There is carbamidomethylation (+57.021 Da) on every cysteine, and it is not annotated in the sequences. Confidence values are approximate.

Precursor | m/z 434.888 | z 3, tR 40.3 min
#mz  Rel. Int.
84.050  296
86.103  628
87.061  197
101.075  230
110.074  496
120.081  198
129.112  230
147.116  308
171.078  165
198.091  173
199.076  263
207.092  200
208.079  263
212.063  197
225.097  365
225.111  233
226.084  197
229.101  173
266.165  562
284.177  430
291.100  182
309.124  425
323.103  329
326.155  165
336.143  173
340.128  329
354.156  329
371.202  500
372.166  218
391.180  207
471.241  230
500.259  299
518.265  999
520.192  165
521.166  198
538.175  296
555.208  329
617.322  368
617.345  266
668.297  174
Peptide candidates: {"ESQNNLVFSHK": "very likely"}
Modified residues: none | Theoretical neutral mass: 1301.6364 Da | Matched intensity: 37% | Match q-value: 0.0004 | Measured neutral mass: 1301.642 Da | Order not fixed by the main ion series: E1-L6, H10-K11
Marked peaks: 284.18 = y2; 371.20 = y3; 518.27 = y4; 617.35 = y5; 500.26 = y4-H2O; 471.24 = y8-NH3 2+; 555.21 = b5-H2O; 668.30 = b6-H2O; 354.16 = internal-FSH-H2O; 372.17 = internal-FSH; 110.07 = immonium H; 120.08 = immonium F

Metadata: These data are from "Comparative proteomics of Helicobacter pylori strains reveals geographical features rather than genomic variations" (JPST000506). Sample conditions: organism: Helicobacter pylori. Proteolytic enzyme: trypsin.